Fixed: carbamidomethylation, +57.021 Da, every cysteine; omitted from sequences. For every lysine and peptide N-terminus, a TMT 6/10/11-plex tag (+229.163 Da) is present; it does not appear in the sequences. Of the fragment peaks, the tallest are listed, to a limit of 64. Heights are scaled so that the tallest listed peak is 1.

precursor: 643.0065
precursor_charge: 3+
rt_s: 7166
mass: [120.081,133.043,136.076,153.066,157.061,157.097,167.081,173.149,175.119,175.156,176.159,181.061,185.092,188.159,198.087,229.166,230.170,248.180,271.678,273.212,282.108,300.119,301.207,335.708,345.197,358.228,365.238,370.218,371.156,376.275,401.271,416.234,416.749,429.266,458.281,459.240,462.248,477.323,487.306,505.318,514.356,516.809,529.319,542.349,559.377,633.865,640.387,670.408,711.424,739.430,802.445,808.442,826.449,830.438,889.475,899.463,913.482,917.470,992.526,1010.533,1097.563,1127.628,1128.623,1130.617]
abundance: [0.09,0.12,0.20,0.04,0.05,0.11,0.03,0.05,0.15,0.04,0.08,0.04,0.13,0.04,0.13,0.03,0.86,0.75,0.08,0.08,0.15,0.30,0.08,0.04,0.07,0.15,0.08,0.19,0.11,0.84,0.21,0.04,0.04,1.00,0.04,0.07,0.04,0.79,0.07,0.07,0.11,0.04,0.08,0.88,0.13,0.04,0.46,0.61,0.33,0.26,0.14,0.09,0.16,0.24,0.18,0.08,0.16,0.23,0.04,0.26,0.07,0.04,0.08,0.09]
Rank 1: AGALQCSPSDAYTK (prob. 99%)
Molecular formula: C77[13C]8H137N19[15N]2O27S
Error: +2.8 ppm
Explained intensity: 75%
Bonds covered: 13 of 13
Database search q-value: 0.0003
Protein: Talin-1 (TLN1, Q9Y490)
Location: 1934-1947
Observed mass: 1925.998 Da
Residues the ladder does not order: none
Peaks accounted for: 133.043 = C(cam) immonium | 136.076 = Y immonium | 157.097 = internal-SP-CO | 167.081 = internal-SP-H2O | 185.092 = internal-SP | 230.170 = cleaved tag | 273.212 = a1 | 282.108 = internal-PSD-H2O | 300.119 = internal-PSD | 301.207 = b1 | 358.228 = b2 | 371.156 = internal-PSDA | 376.275 = y1 | 401.271 = a3 | 429.266 = b3 | 477.323 = y2 | 514.356 = a4 | 542.349 = b4 | 640.387 = y3 | 670.408 = b5 | 711.424 = y4 | 802.445 = a6 | 808.442 = y5-H2O | 826.449 = y5 | 830.438 = b6 | 889.475 = a7 | 899.463 = b7-H2O | 913.482 = y6 | 917.470 = b7 | 992.526 = y7-H2O | 1010.533 = y7 | 1097.563 = y8

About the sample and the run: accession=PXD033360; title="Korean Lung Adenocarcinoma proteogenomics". The sample was obtained from Homo sapiens. Sample conditions: material: lung tissue; clinical group: never-smoker lung adenocarcinoma without EGFR or ALK alteration; extract: tryptic peptides, high-pH reversed-phase fraction, global proteome; fraction: 20. Digestion enzyme: trypsin. Spectra from Q Exactive, fragmentation method HCD.